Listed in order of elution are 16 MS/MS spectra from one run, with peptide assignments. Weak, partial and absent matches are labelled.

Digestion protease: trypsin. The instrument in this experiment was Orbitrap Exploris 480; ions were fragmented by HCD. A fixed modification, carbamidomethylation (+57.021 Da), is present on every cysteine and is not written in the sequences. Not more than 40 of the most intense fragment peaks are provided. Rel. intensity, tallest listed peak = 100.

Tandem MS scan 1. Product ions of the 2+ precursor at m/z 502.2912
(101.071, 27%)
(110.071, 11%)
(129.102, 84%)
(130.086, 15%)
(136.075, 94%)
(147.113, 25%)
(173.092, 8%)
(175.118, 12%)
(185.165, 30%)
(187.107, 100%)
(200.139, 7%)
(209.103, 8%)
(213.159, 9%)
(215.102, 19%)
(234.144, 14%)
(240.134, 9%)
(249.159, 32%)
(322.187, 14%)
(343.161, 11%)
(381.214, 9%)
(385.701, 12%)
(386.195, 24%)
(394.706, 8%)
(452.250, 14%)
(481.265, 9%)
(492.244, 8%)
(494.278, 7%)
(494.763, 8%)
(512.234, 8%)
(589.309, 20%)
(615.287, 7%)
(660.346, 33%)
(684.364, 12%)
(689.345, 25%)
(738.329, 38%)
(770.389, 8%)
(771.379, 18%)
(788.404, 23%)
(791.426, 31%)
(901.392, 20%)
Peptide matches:
1) VLGNGTLTTK (0.60)
2) other (0.40)
Peak assignments:
y1-H2O: 129.102
y1-NH3: 130.086
y1: 147.113
a2: 185.165
b2: 213.159
y8: 791.426

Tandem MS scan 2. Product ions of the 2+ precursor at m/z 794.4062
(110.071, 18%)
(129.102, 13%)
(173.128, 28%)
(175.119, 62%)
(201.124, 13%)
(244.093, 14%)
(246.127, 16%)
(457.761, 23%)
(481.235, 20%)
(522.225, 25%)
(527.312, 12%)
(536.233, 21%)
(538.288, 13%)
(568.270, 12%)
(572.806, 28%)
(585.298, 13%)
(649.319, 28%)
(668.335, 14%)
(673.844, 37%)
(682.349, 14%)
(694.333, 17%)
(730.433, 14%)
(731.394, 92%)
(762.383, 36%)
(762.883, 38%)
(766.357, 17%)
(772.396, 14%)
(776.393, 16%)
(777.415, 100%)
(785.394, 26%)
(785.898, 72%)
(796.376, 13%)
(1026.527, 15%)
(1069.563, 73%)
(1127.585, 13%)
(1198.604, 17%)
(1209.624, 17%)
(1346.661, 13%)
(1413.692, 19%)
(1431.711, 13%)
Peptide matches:
1) SLNETEEQLAAARR (0.90)
Mods: none
Peak assignments:
a2: 173.128
y1: 175.119
b2: 201.124
y8^2+: 457.761
y10^2+: 572.806
precursor-H2O^2+: 785.394
precursor-NH3^2+: 785.898
y9-NH3: 1026.527
y10-NH3: 1127.585
b13: 1413.692

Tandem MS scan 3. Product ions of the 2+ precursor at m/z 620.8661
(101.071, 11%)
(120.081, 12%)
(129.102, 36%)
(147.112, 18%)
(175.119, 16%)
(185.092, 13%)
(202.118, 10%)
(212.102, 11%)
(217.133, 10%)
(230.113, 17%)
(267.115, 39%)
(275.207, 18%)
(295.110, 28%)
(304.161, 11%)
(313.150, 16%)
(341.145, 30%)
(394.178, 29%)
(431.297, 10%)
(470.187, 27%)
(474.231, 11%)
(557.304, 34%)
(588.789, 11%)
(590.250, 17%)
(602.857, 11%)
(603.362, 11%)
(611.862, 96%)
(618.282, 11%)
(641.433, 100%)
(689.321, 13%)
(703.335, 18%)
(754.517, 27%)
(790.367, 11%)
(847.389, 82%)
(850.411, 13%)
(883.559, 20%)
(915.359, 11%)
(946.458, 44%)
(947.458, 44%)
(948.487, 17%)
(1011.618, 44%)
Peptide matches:
1) QTGAEIPLGVKK (0.99)
Mods: none
Peak assignments:
a1: 101.071
y1-H2O: 129.102
y1: 147.112
a2: 202.118
b2-H2O: 212.102
b2: 230.113
y2: 275.207
b4-NH3: 341.145
y4: 431.297
b5-NH3: 470.187
precursor-H2O^2+: 611.862
y6: 641.433
y7: 754.517
y8: 883.559
y10: 1011.618
Probably co-isolated: M[+15.9949]FVGTAAQEDR/2 at m/z 620.78, with y1 175.119, b2 295.110, b3 394.178, y5 618.282, y6 689.321, y7 790.367, y8 847.389, y9 946.458

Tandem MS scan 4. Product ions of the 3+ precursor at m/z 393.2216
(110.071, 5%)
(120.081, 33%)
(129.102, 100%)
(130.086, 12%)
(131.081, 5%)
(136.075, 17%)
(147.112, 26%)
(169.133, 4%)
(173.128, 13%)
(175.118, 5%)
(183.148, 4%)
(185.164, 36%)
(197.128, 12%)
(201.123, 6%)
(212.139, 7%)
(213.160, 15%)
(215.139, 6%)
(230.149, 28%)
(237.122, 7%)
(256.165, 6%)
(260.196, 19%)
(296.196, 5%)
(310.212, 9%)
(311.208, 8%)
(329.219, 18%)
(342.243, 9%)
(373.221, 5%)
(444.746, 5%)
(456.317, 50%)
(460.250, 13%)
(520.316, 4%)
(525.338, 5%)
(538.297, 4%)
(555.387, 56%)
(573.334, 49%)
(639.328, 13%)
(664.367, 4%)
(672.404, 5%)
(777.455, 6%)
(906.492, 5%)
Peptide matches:
1) ASLEIEKLM[+15.9949]K (0.65)
2) ASLELEKLM[+15.9949]K (0.20)
Peak assignments, assuming the first:
y1-H2O: 129.102
y1-NH3: 130.086
a2: 131.081
y1: 147.112
y2-CH4SO: 230.149
y7-H2O^2+: 444.746
y5: 664.367
y6: 777.455
y7: 906.492

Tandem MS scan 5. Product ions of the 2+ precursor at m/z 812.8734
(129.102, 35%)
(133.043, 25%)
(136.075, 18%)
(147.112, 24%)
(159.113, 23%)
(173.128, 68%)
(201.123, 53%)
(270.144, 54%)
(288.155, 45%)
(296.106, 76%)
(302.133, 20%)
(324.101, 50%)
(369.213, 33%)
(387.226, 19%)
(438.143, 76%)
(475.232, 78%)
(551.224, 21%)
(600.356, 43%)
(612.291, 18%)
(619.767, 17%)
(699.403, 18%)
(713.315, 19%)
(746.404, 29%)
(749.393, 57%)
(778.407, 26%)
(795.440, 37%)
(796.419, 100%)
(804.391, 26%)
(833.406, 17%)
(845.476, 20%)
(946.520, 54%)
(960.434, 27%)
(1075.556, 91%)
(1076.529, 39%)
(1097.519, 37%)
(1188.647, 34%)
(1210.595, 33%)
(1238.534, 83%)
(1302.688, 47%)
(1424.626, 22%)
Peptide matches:
1) SLSVYDANYHPACK (0.99)
Mods: only the fixed ones
Peak assignments:
y1-H2O: 129.102
immonium C(cam): 133.043
immonium Y: 136.075
y1: 147.112
a2: 173.128
b2: 201.123
b3-H2O: 270.144
b3: 288.155
b4-H2O: 369.213
b4: 387.226
y4: 475.232
y5: 612.291
y10^2+: 619.767
y8: 960.434
y10: 1238.534
y12: 1424.626
Probably co-isolated: CYNIETVEDQKVK/2 at m/z 813.39, with b2 324.101, b3 438.143, b4 551.224, y6 746.404, y7 845.476, y8 946.520, y9 1075.556, y10 1188.647, y11 1302.688

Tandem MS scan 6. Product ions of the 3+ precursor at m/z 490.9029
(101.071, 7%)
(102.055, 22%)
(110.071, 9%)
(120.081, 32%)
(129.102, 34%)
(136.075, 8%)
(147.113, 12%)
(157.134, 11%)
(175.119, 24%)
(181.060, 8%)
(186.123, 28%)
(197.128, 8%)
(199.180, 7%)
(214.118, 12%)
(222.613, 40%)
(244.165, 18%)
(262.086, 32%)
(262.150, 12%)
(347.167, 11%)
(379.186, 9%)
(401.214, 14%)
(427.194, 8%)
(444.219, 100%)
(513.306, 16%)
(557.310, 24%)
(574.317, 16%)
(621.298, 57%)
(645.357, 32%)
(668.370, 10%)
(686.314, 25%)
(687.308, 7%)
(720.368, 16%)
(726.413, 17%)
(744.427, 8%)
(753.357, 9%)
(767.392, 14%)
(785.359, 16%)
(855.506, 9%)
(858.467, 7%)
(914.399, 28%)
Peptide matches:
1) GFHSQEVELPGDR (0.90)
Mods: none
Peak assignments:
immonium Q: 101.071
immonium E: 102.055
immonium H: 110.071
immonium F: 120.081
y1: 175.119
y4^2+: 222.613
y3: 347.167
y4-NH3: 427.194
y4: 444.219
y5: 557.310
b7: 785.359
b8: 914.399
Probably co-isolated: GKDLVVNVAQTTPK/3 at m/z 490.61, with y1 147.113, b2 186.123, y2 244.165, b5 513.306, y5 574.317, y6 645.357, b7 726.413, y7 744.427, y8 858.467

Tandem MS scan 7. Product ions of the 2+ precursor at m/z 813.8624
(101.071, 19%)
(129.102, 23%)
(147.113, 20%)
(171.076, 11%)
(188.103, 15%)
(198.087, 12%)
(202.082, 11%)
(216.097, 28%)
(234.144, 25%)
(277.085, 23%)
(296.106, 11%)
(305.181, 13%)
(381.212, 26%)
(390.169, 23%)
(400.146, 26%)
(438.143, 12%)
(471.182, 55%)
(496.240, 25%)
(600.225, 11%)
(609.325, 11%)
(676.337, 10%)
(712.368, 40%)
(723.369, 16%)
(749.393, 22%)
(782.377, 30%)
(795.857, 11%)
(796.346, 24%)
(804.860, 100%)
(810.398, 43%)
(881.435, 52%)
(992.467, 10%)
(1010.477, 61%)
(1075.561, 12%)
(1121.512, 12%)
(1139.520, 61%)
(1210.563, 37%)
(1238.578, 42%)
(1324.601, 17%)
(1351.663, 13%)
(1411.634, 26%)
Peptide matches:
1) QSSNAEEASNLDFSK (0.99)
Mods: none
Peak assignments:
a1: 101.071
y1-H2O: 129.102
y1: 147.113
a2: 188.103
b2-H2O: 198.087
int(SN): 202.082
b2: 216.097
y2: 234.144
y3: 381.212
b4-NH3: 400.146
b5-NH3: 471.182
y4: 496.240
b6-NH3: 600.225
y5: 609.325
y6: 723.369
precursor-H2O^2+: 804.860
y7: 810.398
y8: 881.435
y9-H2O: 992.467
y9: 1010.477
y10-H2O: 1121.512
y10: 1139.520
y11: 1210.563
y12: 1324.601
y13: 1411.634
Probably co-isolated: M[+15.9949]EISNTSHPFYTGK/2 at m/z 814.37, with b2 277.085, y3 305.181, b3 390.169, y6 712.368, y11 1238.578, y12 1351.663

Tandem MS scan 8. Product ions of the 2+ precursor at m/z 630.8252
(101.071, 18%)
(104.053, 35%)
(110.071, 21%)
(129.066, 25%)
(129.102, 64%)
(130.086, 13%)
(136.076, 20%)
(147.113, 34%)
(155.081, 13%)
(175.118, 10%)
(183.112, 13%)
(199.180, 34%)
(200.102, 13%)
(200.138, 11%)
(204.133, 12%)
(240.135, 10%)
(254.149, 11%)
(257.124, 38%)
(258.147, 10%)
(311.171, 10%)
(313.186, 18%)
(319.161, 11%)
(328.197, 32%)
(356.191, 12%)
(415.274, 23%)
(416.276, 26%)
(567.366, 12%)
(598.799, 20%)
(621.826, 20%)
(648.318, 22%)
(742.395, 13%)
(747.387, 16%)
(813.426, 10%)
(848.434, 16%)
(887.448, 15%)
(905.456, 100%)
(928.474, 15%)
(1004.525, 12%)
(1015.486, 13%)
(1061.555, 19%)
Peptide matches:
1) GAAGVGTVTDLDGK (0.99)
Mods: none
Peak assignments:
a2: 101.071
b2: 129.066
y1-H2O: 129.102
y1-NH3: 130.086
y1: 147.113
b3: 200.102
y2: 204.133
b4: 257.124
y3: 319.161
a5: 328.197
b5: 356.191
y6: 648.318
y7: 747.387
y8: 848.434
y9-H2O: 887.448
y9: 905.456
y10: 1004.525
y11: 1061.555

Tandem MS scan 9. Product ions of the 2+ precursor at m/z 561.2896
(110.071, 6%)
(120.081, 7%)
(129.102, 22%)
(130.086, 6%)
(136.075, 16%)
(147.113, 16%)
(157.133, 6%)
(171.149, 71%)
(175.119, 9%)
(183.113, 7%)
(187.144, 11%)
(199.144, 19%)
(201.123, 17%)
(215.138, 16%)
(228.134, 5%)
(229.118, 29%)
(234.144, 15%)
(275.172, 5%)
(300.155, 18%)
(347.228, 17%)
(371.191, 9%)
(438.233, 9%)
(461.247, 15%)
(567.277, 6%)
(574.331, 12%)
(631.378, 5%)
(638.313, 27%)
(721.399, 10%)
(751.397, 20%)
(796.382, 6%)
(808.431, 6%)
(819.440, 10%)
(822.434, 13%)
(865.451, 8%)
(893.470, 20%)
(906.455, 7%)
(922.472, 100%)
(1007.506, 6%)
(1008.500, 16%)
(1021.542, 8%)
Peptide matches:
1) LDAAIAEYQK (0.90)
Mods: none
Peak assignments:
y1-H2O: 129.102
y1-NH3: 130.086
immonium Y: 136.075
y1: 147.113
a2: 201.123
b2: 229.118
y2: 275.172
b3: 300.155
b4: 371.191
y3: 438.233
y4: 567.277
y5: 638.313
y6: 751.397
y7: 822.434
y8: 893.470
y9: 1008.500

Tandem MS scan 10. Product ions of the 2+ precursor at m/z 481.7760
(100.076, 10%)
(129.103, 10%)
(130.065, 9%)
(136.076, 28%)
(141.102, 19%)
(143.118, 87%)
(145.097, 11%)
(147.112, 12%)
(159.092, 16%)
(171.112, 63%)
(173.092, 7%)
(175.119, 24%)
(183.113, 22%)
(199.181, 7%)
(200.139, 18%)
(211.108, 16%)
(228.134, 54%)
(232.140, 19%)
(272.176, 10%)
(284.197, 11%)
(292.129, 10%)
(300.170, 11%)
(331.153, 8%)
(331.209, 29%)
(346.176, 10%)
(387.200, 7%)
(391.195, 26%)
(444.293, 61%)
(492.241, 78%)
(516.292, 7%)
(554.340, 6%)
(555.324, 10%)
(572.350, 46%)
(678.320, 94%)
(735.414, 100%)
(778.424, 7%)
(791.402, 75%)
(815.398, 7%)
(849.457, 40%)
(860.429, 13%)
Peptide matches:
1) LNYQIVGR (0.99)
Mods: none
Peak assignments:
immonium Y: 136.076
y1: 175.119
a2: 200.139
b2-NH3: 211.108
b2: 228.134
y2: 232.140
int(YQ): 292.129
y3: 331.209
b3: 391.195
y4: 444.293
y5-NH3: 555.324
y5: 572.350
y6: 735.414
y7: 849.457

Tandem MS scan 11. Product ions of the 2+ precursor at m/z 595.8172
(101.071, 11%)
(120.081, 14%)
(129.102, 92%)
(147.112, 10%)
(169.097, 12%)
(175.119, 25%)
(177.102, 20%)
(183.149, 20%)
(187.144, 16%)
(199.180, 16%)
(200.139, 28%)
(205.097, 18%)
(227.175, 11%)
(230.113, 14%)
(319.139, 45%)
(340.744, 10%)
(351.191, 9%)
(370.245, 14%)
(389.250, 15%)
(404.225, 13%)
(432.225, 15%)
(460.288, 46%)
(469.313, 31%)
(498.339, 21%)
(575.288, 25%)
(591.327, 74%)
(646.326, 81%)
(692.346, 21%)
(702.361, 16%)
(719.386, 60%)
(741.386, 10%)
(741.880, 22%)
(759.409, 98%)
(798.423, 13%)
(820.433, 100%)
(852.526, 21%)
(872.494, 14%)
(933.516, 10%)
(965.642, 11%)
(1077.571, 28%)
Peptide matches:
1) GFNIIATANNR (0.99)
Mods: none
Peak assignments:
immonium F: 120.081
y1: 175.119
a2: 177.102
b2: 205.097
b3: 319.139
a4: 404.225
b4: 432.225
y5: 575.288
y6: 646.326
y7: 759.409
y8: 872.494
Probably co-isolated: KGLAKPIGSITQMATIR/3 at m/z 595.68, with b4 370.245, y3 389.250, y4 460.288, b5 498.339, y5 591.327, y6 719.386, y7 820.433, b9 852.526, y8 933.516, y10 1077.571

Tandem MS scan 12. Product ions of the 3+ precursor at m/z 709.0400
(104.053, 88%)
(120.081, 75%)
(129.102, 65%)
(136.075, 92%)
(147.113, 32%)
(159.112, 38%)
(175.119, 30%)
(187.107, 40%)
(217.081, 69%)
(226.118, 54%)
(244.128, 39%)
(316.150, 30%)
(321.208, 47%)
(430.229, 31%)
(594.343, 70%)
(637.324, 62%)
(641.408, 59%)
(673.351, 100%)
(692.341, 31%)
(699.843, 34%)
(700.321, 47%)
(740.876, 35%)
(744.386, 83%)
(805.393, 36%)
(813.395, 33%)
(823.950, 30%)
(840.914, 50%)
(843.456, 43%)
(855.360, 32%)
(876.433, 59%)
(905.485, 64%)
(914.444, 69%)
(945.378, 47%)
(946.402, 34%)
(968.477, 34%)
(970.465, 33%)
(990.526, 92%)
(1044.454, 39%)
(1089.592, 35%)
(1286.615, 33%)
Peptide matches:
1) TDVYENLHAAGVVDPAKVAR (0.90)
Mods: none
Peak assignments:
immonium Y: 136.075
y1: 175.119
b2: 217.081
b3: 316.150
y6^2+: 321.208
y6: 641.408
y16^2+: 823.950
y17^2+: 905.485

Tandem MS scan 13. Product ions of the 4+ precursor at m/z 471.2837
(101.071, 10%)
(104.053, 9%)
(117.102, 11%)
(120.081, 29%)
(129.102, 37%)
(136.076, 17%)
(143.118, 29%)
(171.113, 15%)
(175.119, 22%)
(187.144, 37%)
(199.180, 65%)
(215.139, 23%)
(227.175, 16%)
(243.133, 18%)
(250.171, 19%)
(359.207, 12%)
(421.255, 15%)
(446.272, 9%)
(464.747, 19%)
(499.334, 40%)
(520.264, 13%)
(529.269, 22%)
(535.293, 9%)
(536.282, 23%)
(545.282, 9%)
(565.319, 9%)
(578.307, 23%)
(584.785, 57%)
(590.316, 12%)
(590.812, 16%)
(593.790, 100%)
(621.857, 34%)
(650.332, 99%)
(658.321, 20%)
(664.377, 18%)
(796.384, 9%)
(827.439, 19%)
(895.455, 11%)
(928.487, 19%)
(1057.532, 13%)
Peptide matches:
1) TPTQEVKPYLLLPVKR (0.60)
2) other (0.40)
Peak assignments:
immonium Q: 101.071
immonium Y: 136.076
a2: 171.113
y1: 175.119
y4^2+: 250.171
y4: 499.334
Probably co-isolated: LLEETYKDFVR/3 at m/z 471.59, with b2 227.175, y3 421.255, y4 536.282, y5 664.377, y6 827.439, y7 928.487, y8 1057.532

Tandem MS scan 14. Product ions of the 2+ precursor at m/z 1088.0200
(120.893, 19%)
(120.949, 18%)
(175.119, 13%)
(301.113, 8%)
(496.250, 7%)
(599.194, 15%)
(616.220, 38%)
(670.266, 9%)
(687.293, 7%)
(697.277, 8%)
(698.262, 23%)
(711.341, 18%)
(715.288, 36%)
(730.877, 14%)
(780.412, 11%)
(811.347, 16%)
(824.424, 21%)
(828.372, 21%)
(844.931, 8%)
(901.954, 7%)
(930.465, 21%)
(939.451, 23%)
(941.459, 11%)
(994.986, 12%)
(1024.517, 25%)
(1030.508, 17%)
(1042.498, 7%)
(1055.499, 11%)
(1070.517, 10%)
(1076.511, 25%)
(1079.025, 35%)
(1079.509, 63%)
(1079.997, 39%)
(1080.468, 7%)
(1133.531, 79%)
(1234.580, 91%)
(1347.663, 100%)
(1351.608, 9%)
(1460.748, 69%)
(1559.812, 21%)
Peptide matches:
1) DAEGNEVILTGHDINTSAYR (0.99)
Mods: none
Peak assignments:
y1: 175.119
int(EGN): 301.113
y4: 496.250
b6-NH3: 599.194
b6: 616.220
a7: 687.293
b7-H2O: 697.277
b7-NH3: 698.262
y6: 711.341
b7: 715.288
y13^2+: 730.877
y14^2+: 780.412
b8-NH3: 811.347
y7: 824.424
b8: 828.372
y15^2+: 844.931
y16^2+: 901.954
y17^2+: 930.465
y8: 939.451
b9: 941.459
y18^2+: 994.986
y19^2+: 1030.508
b10: 1042.498
y9: 1076.511
precursor-NH3^2+: 1079.509
y10: 1133.531
y11: 1234.580
y12: 1347.663
b13: 1351.608
y13: 1460.748
y14: 1559.812

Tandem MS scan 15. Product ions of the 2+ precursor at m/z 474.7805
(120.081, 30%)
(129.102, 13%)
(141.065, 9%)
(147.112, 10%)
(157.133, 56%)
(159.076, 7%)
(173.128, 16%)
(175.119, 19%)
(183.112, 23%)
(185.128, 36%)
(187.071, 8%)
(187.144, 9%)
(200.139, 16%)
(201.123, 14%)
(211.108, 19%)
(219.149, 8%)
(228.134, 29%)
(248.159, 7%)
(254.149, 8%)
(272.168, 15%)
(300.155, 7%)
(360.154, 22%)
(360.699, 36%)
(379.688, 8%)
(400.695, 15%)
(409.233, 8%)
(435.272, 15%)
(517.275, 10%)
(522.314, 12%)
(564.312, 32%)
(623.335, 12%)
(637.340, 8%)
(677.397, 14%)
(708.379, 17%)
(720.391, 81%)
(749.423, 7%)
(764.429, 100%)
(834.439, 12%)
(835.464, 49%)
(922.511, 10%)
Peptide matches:
1) LASLEFIR (0.99)
Mods: none
Peak assignments:
immonium F: 120.081
int(AS-H2O): 141.065
a2: 157.133
int(AS): 159.076
int(SL-CO): 173.128
y1: 175.119
int(SL-H2O): 183.112
b2: 185.128
int(SL): 201.123
b3-H2O: 254.149
y7-H2O^2+: 409.233
y3: 435.272
y4: 564.312
y5: 677.397
y6: 764.429
y7: 835.464
Probably co-isolated: ADLAQTLADLHPR/3 at m/z 474.26, with b2 187.071, b3 300.155, y4 522.314, y5 637.340, y6 708.379, y8 922.511

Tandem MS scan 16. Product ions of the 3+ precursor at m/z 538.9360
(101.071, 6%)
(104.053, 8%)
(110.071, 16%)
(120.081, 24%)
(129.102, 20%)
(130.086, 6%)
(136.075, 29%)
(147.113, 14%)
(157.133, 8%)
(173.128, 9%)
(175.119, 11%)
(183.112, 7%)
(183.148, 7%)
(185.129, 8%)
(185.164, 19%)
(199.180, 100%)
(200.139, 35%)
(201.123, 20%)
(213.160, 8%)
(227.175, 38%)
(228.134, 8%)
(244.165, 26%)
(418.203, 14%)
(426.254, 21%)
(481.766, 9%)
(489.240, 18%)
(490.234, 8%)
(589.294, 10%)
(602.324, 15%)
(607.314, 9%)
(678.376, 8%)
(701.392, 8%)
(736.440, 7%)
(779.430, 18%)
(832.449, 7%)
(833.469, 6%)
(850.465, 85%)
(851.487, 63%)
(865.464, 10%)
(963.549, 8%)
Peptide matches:
1) DINDDDILVLAGADR (0.90)
Mods: none
Peak assignments:
y1: 175.119
a2: 201.123
y4: 418.203
y5: 489.240
y6: 602.324
y7: 701.392
Probably co-isolated: LIATATYVPK/2 at m/z 538.82, with y1 147.113, b2 227.175, y2 244.165, y6 678.376, y7 779.430, y8 850.465, y9 963.549